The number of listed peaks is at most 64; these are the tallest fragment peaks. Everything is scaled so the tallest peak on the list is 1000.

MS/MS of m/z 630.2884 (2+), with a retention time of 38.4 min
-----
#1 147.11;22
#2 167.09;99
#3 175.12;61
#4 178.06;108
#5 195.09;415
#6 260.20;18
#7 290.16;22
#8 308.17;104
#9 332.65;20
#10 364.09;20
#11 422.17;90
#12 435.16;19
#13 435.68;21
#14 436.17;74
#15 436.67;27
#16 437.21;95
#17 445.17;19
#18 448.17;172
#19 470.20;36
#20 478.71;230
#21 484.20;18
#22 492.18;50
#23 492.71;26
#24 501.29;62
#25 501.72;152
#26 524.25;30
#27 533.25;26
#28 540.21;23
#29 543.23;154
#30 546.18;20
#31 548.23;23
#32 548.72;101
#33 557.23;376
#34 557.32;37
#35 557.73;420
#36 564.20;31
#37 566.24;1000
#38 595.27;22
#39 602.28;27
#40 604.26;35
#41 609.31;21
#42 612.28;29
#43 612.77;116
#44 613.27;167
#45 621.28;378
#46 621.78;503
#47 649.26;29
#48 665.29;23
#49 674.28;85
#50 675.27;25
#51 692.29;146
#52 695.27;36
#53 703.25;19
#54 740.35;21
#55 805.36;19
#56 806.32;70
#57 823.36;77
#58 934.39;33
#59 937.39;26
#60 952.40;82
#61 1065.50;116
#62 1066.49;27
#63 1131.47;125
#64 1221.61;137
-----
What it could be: unidentified
Observed mass: 1258.562 Da

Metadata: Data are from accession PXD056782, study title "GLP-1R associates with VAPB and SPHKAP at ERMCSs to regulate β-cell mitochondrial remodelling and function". Derived from Rattus norvegicus. The sample: material: beta cell line (insulinoma cells); extract: anti-FLAG co-immunoprecipitate, on-bead tryptic digest. The peptides result from digestion with trypsin. How were the spectra acquired? On Q Exactive, using HCD.